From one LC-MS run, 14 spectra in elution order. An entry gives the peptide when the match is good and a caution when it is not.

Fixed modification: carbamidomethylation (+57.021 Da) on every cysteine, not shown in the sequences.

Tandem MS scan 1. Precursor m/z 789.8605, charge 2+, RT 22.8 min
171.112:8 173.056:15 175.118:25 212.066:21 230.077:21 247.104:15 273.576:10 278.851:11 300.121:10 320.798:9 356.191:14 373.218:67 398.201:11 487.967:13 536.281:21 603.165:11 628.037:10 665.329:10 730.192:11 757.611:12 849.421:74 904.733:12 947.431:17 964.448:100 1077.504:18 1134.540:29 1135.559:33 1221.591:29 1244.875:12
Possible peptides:
- DGGQSGIN(deam)GQQYPTR (99%)
Monoisotopic mass: 1577.7070 Da
Cleavages seen: 9 of 14
Protein: La-related protein 1A (MMYC01_204359, A0A175W735)
Species: Madurella mycetomatis
Assigned peaks: 171.11: int GI | 173.06: b2 | 175.12: y1 | 212.07: b3-H2O | 230.08: b3 | 356.19: y3-NH3 | 373.22: y3 | 536.28: y4 | 849.42: y7 | 947.43: y8-NH3 | 964.45: y8 | 1134.54: y10 | 1221.59: y11

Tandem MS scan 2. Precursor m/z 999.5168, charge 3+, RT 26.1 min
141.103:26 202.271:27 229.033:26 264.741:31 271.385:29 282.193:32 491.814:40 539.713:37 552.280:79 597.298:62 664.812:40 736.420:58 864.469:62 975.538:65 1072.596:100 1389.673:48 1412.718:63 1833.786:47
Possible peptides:
- APVPAATQQPAPPTQQPENPPAAAHAAAPAK with an M+1 precursor (60%)
Assigned peaks: 141.10: a2 | 552.28: int PPTQQ | 597.30: int PAATQQ | 736.42: y8 | 864.47: b9 | 975.54: y11 | 1072.60: y12 | 1412.72: y15

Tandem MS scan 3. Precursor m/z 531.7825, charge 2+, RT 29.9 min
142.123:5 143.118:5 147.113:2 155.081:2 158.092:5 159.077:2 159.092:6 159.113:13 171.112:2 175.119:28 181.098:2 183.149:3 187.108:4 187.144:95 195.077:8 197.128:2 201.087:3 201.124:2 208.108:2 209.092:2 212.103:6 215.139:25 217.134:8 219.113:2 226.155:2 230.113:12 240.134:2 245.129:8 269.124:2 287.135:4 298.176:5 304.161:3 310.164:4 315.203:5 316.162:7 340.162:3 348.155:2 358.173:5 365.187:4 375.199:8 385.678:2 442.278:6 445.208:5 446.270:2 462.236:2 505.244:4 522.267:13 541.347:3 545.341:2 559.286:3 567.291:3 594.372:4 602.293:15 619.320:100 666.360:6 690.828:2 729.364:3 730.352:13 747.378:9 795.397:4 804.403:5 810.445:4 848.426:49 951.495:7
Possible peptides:
- TLTQPFAER (99%)
Monoisotopic mass: 1061.5506 Da
Cleavages seen: 7 of 8
Protein: Orotidine 5'-phosphate decarboxylase (MMYC01_201197, A0A175VS03)
Species: Madurella mycetomatis
Specificity: one end was not made by the enzyme
Assigned peaks: 158.09: y1-NH3 | 175.12: y1 | 187.14: a2 | 197.13: b2-H2O | 201.09: int AE | 212.10: int TQ-H2O | 215.14: b2 | 217.13: int PF-CO | 219.11: int FA | 230.11: int TQ | 245.13: int PF | 287.14: y2-NH3 | 298.18: b3-H2O | 304.16: y2 | 310.16: y5++ | 348.16: int FAE | 358.17: y3-NH3 | 365.19: y6-H2O++ | 375.20: y3 | 445.21: int PFAE | 505.24: y4-NH3 | 522.27: y4 | 602.29: y5-NH3 | 619.32: y5 | 729.36: y6-H2O | 730.35: y6-NH3 | 747.38: y6 | 848.43: y7

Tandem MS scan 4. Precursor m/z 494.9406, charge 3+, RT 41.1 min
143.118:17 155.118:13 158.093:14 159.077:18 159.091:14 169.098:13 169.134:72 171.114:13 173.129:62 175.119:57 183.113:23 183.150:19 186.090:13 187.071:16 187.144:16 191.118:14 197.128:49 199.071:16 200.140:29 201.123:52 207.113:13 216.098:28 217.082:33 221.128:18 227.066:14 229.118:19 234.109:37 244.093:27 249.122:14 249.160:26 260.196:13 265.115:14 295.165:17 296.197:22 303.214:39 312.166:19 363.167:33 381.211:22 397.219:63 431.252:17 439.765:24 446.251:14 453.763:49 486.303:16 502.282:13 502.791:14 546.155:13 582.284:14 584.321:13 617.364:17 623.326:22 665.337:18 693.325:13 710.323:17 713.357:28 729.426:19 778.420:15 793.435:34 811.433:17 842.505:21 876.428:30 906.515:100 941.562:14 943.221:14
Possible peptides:
- KAGQTHLGLPVFTN (80%)
Assigned peaks: 183.11: b2-NH3 | 200.14: b2 | 216.10: y2-H2O | 217.08: y2-NH3 | 234.11: y2 | 312.17: b6++ | 363.17: y3-H2O | 397.22: b8++ | 453.76: b9++ | 623.33: b6 | 793.44: b8 | 906.52: b9

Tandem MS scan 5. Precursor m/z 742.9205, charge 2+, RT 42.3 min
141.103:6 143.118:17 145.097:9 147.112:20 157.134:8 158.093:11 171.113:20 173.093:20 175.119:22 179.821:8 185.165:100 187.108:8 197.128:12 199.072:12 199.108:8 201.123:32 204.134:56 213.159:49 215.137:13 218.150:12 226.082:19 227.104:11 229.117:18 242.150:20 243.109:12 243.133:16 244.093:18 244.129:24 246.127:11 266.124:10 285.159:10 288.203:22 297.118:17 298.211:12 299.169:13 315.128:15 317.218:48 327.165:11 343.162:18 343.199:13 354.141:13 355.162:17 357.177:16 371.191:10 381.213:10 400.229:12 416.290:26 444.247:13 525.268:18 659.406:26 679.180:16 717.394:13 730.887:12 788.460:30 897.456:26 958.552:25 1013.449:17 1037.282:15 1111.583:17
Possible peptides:
- IVENAGLEGSVVIGK (99%)
Monoisotopic mass: 1483.8246 Da
Cleavages seen: 8 of 14
Protein: Heat shock protein 60 (MMYC01_201385, A0A175WCI9)
Species: Madurella mycetomatis
Specificity: one end was not made by the enzyme
Assigned peaks: 147.11: y1 | 185.17: a2 | 187.11: y2-NH3 | 204.13: y2 | 213.16: b2 | 242.15: int AGL | 243.11: int NAG | 244.13: int GSV | 297.12: int ENA-H2O | 315.13: int ENA | 317.22: y3 | 343.16: int VEN | 343.20: int GSVV | 357.18: int GLEG | 371.19: int AGLE | 416.29: y4 | 659.41: y7 | 788.46: y8 | 958.55: y10

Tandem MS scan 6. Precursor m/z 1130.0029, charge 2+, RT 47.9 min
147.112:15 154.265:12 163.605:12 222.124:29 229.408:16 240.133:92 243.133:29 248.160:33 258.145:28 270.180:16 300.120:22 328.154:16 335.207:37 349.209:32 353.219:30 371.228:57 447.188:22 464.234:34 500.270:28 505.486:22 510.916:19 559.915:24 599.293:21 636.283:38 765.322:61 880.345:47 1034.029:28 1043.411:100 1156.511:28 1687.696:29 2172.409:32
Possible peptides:
- EKLEATEDWLYDEGDDTTK with an M+1 precursor (99%)
Monoisotopic mass: 2256.9910 Da
Cleavages seen: 12 of 18
Protein: Heat shock protein hsp88 (MMYC01_200975, A0A175WGF5)
Species: Madurella mycetomatis
Assigned peaks: 147.11: y1 | 240.13: b2-H2O | 243.13: int LE | 248.16: y2 | 258.15: b2 | 349.21: y3 | 353.22: b3-H2O | 371.23: b3 | 464.23: y4 | 500.27: b4 | 599.29: b10-H2O++ | 636.28: y6 | 765.32: y7 | 880.35: y8 | 1043.41: y9 | 1687.70: y14

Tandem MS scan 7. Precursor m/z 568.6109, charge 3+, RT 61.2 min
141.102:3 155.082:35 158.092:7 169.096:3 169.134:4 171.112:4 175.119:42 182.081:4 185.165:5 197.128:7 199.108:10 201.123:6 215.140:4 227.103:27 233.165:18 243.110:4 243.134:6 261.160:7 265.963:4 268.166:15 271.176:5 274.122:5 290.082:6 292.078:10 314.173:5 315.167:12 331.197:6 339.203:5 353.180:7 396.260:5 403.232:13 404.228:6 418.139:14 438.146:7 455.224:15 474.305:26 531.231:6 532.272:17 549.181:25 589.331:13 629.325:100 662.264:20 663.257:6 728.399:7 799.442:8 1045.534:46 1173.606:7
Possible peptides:
- MCEQILEAVPEIDR with an M+1 precursor (99%)
Monoisotopic mass: 1701.8066 Da
Cleavages seen: 9 of 13
Protein: Uricase (MMYC01_203318, A0A175W841)
Species: Madurella mycetomatis
Assigned peaks: 158.09: y1-NH3 | 169.13: int VP-CO | 171.11: int AV | 175.12: y1 | 197.13: int VP | 199.11: int PE-CO | 215.14: int LE-CO | 227.10: int PE | 243.13: int LE | 268.17: int AVP | 290.08: int CE | 292.08: b2 | 314.17: int LEA | 315.17: y5++ | 403.23: y3 | 418.14: int CEQ | 532.27: y4 | 549.18: b4 | 629.33: y5 | 662.26: b5 | 728.40: y6 | 799.44: y7

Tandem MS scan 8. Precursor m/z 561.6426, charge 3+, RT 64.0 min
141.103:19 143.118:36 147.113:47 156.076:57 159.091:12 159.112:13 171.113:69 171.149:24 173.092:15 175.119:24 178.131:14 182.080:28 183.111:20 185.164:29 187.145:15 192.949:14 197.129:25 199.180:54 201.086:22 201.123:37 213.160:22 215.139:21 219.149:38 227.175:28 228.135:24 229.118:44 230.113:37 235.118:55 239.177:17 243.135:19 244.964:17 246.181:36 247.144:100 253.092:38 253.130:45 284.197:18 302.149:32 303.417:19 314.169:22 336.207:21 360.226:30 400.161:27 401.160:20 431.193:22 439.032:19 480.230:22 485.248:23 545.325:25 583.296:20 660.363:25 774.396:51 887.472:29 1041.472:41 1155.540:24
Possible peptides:
- LGLLFDHLNN(deam)GELVK (95%)
Monoisotopic mass: 1681.9039 Da
Cleavages seen: 8 of 14
Protein: Protein transport protein SEC31 (MMYC01_205416, A0A175W258)
Species: Madurella mycetomatis
Assigned peaks: 143.12: a2 | 147.11: y1 | 171.11: b2 | 246.18: y2 | 284.20: b3 | 400.16: int FDH | 545.33: y5 | 660.36: y6 | 774.40: y7 | 887.47: y8

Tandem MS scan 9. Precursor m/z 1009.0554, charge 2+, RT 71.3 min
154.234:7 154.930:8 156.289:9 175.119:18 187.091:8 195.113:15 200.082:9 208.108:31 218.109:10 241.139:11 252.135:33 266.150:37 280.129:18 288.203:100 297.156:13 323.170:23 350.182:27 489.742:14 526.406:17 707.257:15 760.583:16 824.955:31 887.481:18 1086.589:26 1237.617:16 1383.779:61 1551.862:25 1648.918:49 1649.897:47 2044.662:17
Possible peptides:
- QPAAPPAPTVLSPCLIDLR with an M+1 precursor (90%)
Monoisotopic mass: 2015.0874 Da
Cleavages seen: 7 of 18
Protein: tRNA-aminoacylation cofactor ARC1 (MMYC01_207337, A0A175VWC7)
Species: Madurella mycetomatis
Assigned peaks: 175.12: y1 | 195.11: int PP | 208.11: b2-H2O | 266.15: int APP | 280.13: b3-NH3 | 288.20: y2 | 297.16: b3 | 350.18: b4-H2O | 824.96: y15++ | 887.48: y17-NH3++ | 1086.59: y9 | 1383.78: y12 | 1551.86: y14 | 1648.92: y15

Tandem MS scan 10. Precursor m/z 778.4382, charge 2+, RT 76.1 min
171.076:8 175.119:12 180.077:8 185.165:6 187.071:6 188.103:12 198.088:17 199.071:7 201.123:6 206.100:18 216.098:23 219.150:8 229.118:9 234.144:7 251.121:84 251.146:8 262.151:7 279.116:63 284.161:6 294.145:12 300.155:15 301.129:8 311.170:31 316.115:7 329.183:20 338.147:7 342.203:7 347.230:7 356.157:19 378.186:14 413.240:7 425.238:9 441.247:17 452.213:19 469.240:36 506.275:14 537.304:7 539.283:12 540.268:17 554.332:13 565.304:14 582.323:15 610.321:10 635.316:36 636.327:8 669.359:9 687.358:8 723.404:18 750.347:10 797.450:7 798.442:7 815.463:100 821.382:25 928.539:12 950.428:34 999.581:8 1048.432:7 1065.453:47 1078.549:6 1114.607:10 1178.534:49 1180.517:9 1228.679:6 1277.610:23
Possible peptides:
- QSILDALPGSNLLSK (99%)
Monoisotopic mass: 1554.8617 Da
Cleavages seen: 8 of 14
Protein: ATP synthase subunit 4 (MMYC01_209746, A0A175VRN0)
Species: Madurella mycetomatis
Specificity: one end was not made by the enzyme
Assigned peaks: 188.10: a2 | 198.09: b2-H2O | 199.07: b2-NH3 | 216.10: b2 | 234.14: y2 | 300.16: int LDA | 311.17: b3-H2O | 329.18: b3 | 342.20: int ILD | 347.23: y3 | 356.16: int PGSN | 413.24: int ILDA | 425.24: b4-NH3 | 469.24: int PGSNL | 539.28: b5-H2O | 540.27: b5-NH3 | 582.32: int PGSNLL | 610.32: b6-H2O | 723.40: b7-H2O | 797.45: y8-H2O | 798.44: y8-NH3 | 815.46: y8 | 928.54: y9 | 999.58: y10 | 1078.55: b11-H2O | 1114.61: y11

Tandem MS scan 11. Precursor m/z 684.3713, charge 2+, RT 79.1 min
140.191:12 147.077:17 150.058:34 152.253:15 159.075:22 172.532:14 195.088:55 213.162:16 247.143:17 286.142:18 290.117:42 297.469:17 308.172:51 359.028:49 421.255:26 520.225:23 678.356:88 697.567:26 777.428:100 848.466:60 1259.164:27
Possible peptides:
- GHLLADAVAVIGTM (99%)
Monoisotopic mass: 1366.7279 Da
Cleavages seen: 7 of 13
Protein: NADH-ubiquinone oxidoreductase 49 kDa subunit, mitochondrial (MMYC01_204582, A0A175W4Z9)
Species: Madurella mycetomatis
Specificity: one end was not made by the enzyme
Assigned peaks: 150.06: y1 | 159.08: int GT | 195.09: b2 | 213.16: int VI | 286.14: int DAV | 290.12: y3-H2O | 308.17: b3 | 421.26: b4 | 678.36: b7 | 777.43: b8 | 848.47: b9

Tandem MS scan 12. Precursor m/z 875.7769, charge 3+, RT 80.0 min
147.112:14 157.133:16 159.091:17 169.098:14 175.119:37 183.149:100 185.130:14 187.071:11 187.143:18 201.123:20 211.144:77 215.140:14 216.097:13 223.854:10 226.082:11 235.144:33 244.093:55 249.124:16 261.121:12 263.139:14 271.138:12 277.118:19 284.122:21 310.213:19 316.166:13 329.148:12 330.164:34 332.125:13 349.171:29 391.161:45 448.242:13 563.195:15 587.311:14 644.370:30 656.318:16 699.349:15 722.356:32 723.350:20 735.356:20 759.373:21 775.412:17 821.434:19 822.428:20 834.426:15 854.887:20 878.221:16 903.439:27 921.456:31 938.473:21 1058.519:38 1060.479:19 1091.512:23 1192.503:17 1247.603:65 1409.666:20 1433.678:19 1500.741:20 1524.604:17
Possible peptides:
- VYPIVTGTFGGVDFLHSVTGEVSDK with an M+1 precursor (90%)
Monoisotopic mass: 2623.3170 Da
Cleavages seen: 9 of 24
Protein: ATP-dependent RNA helicase DDX42 (MMYC01_200648, A0A175WGF8)
Species: Madurella mycetomatis
Assigned peaks: 147.11: y1 | 235.14: a2 | 263.14: b2 | 349.17: y3 | 448.24: y4 | 735.36: y7 | 834.43: y8 | 903.44: y9-H2O | 921.46: y9 | 1058.52: y10 | 1433.68: y13

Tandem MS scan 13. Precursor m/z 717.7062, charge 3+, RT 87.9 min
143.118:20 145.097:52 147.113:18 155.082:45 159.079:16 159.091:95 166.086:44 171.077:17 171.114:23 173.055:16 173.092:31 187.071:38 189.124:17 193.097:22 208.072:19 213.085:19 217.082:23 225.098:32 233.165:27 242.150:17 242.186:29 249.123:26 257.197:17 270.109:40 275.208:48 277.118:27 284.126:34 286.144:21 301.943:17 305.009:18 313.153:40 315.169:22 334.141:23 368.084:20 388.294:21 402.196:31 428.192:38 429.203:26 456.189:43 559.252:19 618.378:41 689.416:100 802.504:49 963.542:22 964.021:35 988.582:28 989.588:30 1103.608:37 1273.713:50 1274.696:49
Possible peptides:
- ATSGDGLFEGLDWLATEIKK (99%)
Monoisotopic mass: 2150.0895 Da
Cleavages seen: 10 of 19
Protein: ADP-ribosylation factor (MMYC01_203001, A0A175W7B7)
Species: Madurella mycetomatis
Specificity: one end was not made by the enzyme
Assigned peaks: 145.10: a2 | 147.11: y1 | 155.08: b2-H2O | 159.09: Imm-W | 173.09: b2 | 257.20: y2-H2O | 275.21: y2 | 334.14: int FEG | 388.29: y3 | 618.38: y5 | 689.42: y6 | 802.50: y7 | 988.58: y8 | 989.59: y8 13C | 1103.61: y9 | 1273.71: y11

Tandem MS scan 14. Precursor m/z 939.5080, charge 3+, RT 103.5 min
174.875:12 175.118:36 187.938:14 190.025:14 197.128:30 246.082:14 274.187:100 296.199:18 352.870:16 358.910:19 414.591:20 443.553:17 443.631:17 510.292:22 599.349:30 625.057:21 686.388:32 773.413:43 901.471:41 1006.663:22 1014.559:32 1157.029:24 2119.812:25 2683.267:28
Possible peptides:
- IYSSDFLTPLPVVVDGVIQSSPIDVR (90%)
Monoisotopic mass: 2815.5008 Da
Cleavages seen: 6 of 25
Protein: Actin-related protein 3 (MMYC01_200736, A0A175WFZ8)
Species: Madurella mycetomatis
Specificity: one end was not made by the enzyme
Assigned peaks: 175.12: y1 | 197.13: int PV | 274.19: y2 | 296.20: int PVV | 510.29: int PVVVD | 599.35: y5 | 773.41: y7 | 901.47: y8 | 1014.56: y9

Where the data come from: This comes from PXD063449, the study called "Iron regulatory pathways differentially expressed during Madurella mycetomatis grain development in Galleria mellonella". The sample analysed here came from Madurella mycetomatis. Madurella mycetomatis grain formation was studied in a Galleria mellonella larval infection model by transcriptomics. The sample: strain: MM55; material: mycelia; treatment: iron limitation; time: 7 days; medium: iron-deplete yeast nitrogen base with glucose and glutamine, pH 6.5; extract: SDS lysate, FASP tryptic digest. For digestion, trypsin was used. Acquisition details: instrument Q Exactive, fragmentation HCD.